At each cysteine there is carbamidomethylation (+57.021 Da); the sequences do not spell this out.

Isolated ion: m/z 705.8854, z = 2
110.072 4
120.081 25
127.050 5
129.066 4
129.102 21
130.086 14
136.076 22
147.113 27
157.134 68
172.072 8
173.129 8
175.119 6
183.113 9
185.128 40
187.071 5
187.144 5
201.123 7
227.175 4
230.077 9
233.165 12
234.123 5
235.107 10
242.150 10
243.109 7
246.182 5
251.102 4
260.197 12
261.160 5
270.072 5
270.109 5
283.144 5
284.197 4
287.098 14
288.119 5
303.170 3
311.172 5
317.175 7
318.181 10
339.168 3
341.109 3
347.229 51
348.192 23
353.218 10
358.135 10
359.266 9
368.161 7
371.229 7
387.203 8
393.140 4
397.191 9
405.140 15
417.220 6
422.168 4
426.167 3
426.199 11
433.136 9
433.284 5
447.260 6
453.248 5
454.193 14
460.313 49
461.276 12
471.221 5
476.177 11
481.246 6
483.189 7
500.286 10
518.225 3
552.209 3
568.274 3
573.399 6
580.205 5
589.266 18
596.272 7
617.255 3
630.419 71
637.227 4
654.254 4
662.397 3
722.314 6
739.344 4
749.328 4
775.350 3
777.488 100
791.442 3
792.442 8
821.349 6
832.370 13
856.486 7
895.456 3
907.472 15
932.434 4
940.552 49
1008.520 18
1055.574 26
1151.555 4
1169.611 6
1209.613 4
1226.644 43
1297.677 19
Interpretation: LAGNDYFGIISIK
Estimated confidence: confident, 99%
Modified residues: none | Precursor error: +0.6 ppm | Matched intensity: 67% | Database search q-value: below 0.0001 | Protein match: Tetratricopeptide repeat protein (FUT82_15070, A0A0B7GWD4) | Precursor neutral mass: 1409.756 Da
Peak identities: Imm-F at 120.081; int. AG at 129.066; y1-H2O at 129.102; y1-NH3 at 130.086; Imm-Y at 136.076; y1 at 147.113; a2 at 157.134; int. GN at 172.072; int. IS-CO at 173.129; int. IS-H2O at 183.113; b2 at 185.128; int. IS at 201.123; int. II at 227.175; int. ND at 230.077; b3 at 242.150; int. AGN at 243.109; y2 at 260.197; int. GII at 284.197; int. GND at 287.098; int. FGI at 318.181; b4-NH3 at 339.168; y3 at 347.229; int. AGND at 358.135; int. YFG at 368.161; int. GIIS at 371.229; int. NDY at 393.140; int. DYF at 426.167; b5-NH3 at 454.193; y4 at 460.313; b5 at 471.221; int. YFGI at 481.246; int. DYFG at 483.189; y5 at 573.399; b6-NH3 at 617.255; y6 at 630.419; y7 at 777.488; b8-NH3 at 821.349; y8 at 940.552; y9 at 1055.574; y10 at 1169.611; y11-NH3 at 1209.613; y11 at 1226.644; y12 at 1297.677

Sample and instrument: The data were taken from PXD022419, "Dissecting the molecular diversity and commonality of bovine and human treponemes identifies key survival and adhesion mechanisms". Conditions of this sample: organism: Treponema phagedenis; material: cell pellet. Cleavage enzyme: trypsin. Data acquired on Q Exactive.